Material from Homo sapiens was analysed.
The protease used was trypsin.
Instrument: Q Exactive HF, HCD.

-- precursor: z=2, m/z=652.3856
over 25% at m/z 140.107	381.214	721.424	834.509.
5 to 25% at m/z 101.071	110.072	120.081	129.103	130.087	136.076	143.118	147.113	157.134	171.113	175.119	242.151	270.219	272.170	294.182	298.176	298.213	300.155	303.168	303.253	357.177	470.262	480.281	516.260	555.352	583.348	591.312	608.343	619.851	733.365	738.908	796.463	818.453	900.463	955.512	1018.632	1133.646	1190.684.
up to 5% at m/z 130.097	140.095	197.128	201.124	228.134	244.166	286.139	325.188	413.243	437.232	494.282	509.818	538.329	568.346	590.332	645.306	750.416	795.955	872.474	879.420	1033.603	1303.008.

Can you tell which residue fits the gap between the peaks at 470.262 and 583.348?
With a residue mass of 113.084, leucine or isoleucine (L/I) matches the gap of 113.086.

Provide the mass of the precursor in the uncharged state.
By the relation M = (m/z − 1.00728) × 2, M is 1302.757 Da.

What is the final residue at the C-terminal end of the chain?
Lysine, written K.

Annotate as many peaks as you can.
m/z 101.071: Imm-Q
m/z 120.081: Imm-F
m/z 129.103: y1-18
m/z 130.087: y1-17
m/z 143.118: a2
m/z 147.113: y1
m/z 171.113: b2
m/z 228.134: int QV
m/z 242.151: int LQ
m/z 270.219: int K(+56.03)I-28
m/z 286.139: b3
m/z 294.182: y2
m/z 298.213: int K(+56.03)I
m/z 300.155: int DK(+56.03)
m/z 357.177: int GDK(+56.03)
m/z 381.214: y3
m/z 413.243: int DK(+56.03)I
m/z 470.262: b4
m/z 480.281: y4
m/z 509.818: y8^2
m/z 555.352: a5
m/z 583.348: b5
m/z 590.332: y5-18
m/z 591.312: y5-17
m/z 608.343: y5
m/z 721.424: y6
m/z 834.509: y7
m/z 1018.632: y8
m/z 1190.684: y10

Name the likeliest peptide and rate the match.
LGDK(+56.03)ILQVSFK, probability 90%

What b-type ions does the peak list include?
b2, b3, b4 and b5.